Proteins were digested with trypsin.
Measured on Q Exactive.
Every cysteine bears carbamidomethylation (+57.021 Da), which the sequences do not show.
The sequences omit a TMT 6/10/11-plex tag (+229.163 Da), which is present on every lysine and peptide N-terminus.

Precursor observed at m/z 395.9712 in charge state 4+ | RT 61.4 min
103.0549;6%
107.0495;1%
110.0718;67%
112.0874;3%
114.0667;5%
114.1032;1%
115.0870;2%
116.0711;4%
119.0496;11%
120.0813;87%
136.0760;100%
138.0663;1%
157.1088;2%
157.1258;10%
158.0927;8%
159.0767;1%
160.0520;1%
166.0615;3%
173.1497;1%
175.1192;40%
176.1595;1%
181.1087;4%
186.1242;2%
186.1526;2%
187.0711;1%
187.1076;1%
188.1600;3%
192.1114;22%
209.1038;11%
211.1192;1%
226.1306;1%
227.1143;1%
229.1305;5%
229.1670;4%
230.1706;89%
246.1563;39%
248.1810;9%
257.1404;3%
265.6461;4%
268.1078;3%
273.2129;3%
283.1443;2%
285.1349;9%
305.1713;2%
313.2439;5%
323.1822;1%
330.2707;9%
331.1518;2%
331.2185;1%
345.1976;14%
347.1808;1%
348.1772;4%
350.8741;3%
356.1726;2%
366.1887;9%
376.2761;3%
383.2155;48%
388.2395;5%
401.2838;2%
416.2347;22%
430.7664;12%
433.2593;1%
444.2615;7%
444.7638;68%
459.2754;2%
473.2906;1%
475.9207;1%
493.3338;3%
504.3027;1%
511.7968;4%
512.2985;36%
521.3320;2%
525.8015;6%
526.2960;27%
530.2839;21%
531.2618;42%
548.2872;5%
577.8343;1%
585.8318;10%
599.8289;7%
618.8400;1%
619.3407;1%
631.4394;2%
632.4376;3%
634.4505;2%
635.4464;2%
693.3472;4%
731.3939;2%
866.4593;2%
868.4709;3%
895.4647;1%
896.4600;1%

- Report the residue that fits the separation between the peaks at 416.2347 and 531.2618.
  The two peaks differ by 115.0271; this matches aspartate (D), residue mass 115.0269.

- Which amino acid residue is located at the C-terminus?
  It is arginine (R).

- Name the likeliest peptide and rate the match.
    DADKYFHAR [0.99]

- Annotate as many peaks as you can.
  110.0718: immonium H
112.0874: immonium R-NH3
120.0813: immonium F
136.0760: immonium Y
157.1088: y1-H2O
158.0927: y1-NH3
159.0767: int. AD-CO
175.1192: y1
181.1087: int. HA-CO
187.0711: int. AD
192.1114: y3++
209.1038: int. HA
229.1305: y2-NH3
230.1706: intact tag
246.1563: y2
257.1404: int. FH-CO
265.6461: y4++
285.1349: int. FH
345.1976: b1
347.1808: y5++
350.8741: y6+++
356.1726: int. FHA
366.1887: y3-NH3
383.2155: y3
388.2395: a2
416.2347: b2
444.7638: b4++
473.2906: int. DK
493.3338: int. KY-CO
521.3320: int. KY
525.8015: y6++
526.2960: b5++
530.2839: y4
531.2618: b3
599.8289: b6++
618.8400: y8++
619.3407: y8++ isotope
693.3472: y5

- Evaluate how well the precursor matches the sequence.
  Calc. m/z 395.9701, error +2.8 ppm.